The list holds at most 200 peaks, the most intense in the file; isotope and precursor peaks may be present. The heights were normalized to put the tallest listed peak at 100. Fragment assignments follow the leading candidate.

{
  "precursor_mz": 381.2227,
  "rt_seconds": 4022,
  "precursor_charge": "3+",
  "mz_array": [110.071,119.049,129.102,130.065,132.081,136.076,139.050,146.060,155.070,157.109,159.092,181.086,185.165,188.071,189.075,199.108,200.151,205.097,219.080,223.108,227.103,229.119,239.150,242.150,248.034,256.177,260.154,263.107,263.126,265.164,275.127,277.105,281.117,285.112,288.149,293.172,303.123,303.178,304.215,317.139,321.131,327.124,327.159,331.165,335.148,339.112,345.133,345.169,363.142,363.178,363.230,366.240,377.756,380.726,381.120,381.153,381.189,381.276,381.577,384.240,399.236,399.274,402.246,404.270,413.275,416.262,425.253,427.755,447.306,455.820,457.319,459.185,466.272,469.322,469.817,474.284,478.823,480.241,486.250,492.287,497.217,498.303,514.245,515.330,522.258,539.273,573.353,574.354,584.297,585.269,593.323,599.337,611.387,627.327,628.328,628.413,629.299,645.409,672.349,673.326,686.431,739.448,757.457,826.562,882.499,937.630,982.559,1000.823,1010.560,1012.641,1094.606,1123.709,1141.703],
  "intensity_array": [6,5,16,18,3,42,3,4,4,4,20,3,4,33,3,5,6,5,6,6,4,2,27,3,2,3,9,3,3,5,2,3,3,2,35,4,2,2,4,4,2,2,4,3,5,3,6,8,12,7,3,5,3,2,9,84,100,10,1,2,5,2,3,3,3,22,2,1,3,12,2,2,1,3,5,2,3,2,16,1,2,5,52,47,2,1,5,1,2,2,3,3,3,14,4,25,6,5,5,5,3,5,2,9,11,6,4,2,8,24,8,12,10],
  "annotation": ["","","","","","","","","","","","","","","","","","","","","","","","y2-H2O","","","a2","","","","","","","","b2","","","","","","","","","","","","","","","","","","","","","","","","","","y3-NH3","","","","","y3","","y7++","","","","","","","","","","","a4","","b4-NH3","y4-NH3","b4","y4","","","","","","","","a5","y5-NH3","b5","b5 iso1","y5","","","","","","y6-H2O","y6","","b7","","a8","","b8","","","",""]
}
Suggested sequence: RMPELVRQL
How sure: 99%
Runners-up: none found
Mods: none; Formula: C49H88N16O13S; Precursor mass error: +2.2 ppm; Explained intensity: 28%; Bond coverage: 7 of 8; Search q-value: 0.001; Source protein: Tetratricopeptide repeat protein 7A (TTC7A, Q9ULT0); Location: 28-36; Taxon: Homo sapiens

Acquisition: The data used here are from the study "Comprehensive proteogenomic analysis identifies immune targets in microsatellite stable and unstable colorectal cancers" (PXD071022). Species of origin: Homo sapiens. Recorded for this sample: material: primary tumor tissue (colon); clinical group: colorectal adenocarcinoma; extract: HLA class I peptides (W6/32 immunoprecipitation). The peptides were not produced by a protease digestion step. Instrument used: Orbitrap Ascend.